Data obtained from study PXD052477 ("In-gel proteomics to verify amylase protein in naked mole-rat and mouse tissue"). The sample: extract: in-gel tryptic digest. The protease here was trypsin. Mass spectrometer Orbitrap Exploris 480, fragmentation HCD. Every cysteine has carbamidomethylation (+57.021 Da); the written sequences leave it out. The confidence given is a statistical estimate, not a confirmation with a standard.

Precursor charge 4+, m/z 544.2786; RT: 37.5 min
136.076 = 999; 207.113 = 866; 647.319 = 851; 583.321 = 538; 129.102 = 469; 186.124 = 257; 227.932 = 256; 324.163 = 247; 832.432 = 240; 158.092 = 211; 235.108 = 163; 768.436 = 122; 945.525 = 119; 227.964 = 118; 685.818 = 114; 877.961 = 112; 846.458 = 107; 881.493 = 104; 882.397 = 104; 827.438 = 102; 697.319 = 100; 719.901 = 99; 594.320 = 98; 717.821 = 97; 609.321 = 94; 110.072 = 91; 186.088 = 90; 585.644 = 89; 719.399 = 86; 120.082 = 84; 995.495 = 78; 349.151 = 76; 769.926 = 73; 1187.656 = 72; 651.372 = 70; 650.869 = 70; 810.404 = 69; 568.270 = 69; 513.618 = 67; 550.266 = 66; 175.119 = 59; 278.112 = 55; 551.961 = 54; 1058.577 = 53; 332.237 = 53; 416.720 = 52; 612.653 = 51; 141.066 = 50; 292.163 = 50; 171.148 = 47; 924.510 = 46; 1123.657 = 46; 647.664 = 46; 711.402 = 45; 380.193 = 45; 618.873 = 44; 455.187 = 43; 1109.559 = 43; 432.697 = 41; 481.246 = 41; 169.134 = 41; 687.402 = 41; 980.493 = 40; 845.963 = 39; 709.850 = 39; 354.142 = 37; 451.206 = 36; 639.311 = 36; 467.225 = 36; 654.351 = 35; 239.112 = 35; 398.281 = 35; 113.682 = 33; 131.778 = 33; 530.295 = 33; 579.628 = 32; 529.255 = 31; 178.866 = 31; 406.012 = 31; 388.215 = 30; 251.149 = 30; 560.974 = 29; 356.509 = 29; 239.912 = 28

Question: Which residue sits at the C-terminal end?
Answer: The residue is arginine (R).

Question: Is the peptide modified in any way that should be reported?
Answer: Yes, it carries oxidation on M17.

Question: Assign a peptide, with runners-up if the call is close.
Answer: AYNATDTHLEILGKPVM(+15.99)ER
Match probability: 99%

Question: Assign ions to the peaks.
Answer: {"110.072": "immonium H", "136.076": "immonium Y", "158.092": "y1-NH3", "175.119": "y1", "186.088": "NA internal", "186.124": "GK internal", "207.113": "a2", "235.108": "b2", "239.112": "TH internal", "251.149": "HL internal", "278.112": "YN internal", "292.163": "y5-CH4SO++", "324.163": "y5++", "349.151": "b3", "354.142": "DTH internal", "380.193": "HLE internal", "388.215": "y6++", "416.720": "y7++", "455.187": "TDTH internal", "467.225": "DTHL internal", "513.618": "y13+++", "550.266": "y4", "551.961": "y14+++", "583.321": "y5-CH4SO", "585.644": "y15+++", "594.320": "y10++", "609.321": "y16+++", "618.873": "y11-CH4SO++", "647.319": "y5", "650.869": "y11++", "651.372": "y11++ 13C", "687.402": "y12-CH4SO++", "719.399": "y12++", "719.901": "y12++ 13C", "768.436": "y7-CH4SO", "769.926": "y13++", "827.438": "y14++", "832.432": "y7", "845.963": "y15-CH4SO++", "877.961": "y15++", "945.525": "y8", "1187.656": "y10"}

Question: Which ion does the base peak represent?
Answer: At m/z 136.076: immonium Y, corresponding to the immonium ion of tyrosine.

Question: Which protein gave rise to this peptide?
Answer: Guanidinoacetate N-methyltransferase (GAMT, A0A0P6JFQ4, Heterocephalus glaber), residues 26 to 44; number of other genes with the same peptide: 1.

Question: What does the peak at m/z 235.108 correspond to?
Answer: mz=235.108; ion=b2; description=the first 2 residues (AY), charge 1+

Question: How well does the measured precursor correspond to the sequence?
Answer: The expected m/z is 544.2782, making the error +0.7 ppm.